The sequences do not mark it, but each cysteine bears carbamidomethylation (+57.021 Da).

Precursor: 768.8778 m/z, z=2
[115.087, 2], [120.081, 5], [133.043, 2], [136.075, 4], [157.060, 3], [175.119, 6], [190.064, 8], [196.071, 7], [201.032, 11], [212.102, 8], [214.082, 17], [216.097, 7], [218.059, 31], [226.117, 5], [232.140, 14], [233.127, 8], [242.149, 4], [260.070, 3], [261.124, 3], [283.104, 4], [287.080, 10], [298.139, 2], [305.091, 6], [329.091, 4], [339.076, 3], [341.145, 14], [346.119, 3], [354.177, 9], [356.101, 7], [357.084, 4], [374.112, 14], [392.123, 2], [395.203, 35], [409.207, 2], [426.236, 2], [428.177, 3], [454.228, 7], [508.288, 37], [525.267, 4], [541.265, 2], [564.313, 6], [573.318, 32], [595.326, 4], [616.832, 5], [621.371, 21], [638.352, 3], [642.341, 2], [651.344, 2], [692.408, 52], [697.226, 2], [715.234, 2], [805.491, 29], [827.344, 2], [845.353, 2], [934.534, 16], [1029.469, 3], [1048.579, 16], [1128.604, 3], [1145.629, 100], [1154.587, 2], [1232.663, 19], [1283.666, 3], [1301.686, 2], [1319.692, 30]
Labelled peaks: no ion series assigned
ID: unassigned
Neutral mass: 1535.741 Da

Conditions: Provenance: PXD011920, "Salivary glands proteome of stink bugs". Salivary glands of four mature females per species dissected, sonicated in extraction buffer, centrifuged; reduced, alkylated, 2D Clean-Up Kit, in-solution trypsin digestion; nanoLC-ESI Q Exactive Plus, positive mode. Recorded for this sample: material: salivary glands (mature females); extract: soluble protein, trypsin digest. Digestion: trypsin. Spectrometer: Q Exactive Plus.